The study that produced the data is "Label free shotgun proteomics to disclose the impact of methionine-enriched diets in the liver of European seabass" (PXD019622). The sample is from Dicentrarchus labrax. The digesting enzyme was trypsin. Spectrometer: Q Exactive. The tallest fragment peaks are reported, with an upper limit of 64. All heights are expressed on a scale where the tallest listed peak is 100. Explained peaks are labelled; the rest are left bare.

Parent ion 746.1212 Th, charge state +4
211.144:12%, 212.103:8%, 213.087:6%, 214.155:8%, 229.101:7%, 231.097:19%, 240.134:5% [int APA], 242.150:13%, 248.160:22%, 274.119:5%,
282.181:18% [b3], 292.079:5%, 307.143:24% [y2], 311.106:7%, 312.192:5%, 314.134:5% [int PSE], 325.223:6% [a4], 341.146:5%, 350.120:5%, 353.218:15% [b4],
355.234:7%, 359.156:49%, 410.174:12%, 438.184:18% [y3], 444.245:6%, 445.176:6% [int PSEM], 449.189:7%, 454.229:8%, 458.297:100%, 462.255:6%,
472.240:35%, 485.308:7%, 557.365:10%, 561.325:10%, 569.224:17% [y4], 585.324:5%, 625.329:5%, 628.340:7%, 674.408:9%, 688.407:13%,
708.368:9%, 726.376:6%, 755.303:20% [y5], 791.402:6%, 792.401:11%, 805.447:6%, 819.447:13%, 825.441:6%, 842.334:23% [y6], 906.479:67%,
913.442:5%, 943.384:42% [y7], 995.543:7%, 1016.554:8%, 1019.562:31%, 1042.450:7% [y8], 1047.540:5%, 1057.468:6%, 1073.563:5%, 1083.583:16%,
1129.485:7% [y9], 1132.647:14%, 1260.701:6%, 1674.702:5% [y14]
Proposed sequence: IAPAIATGNTVVAKPSEMTSVTSWMMC[Carbamidomethyl]K
ID confidence: 0.90
Formula: C128H213N33O40S4
Precursor mass error: +0.9 ppm
Backbone bonds with an ion: 11 of 27
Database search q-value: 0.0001
Organism: Dicentrarchus labrax
Observed mass: 2980.456 Da
Residues whose order the peaks leave open: I1-P3, I5-K14, P15-T19, C27-K28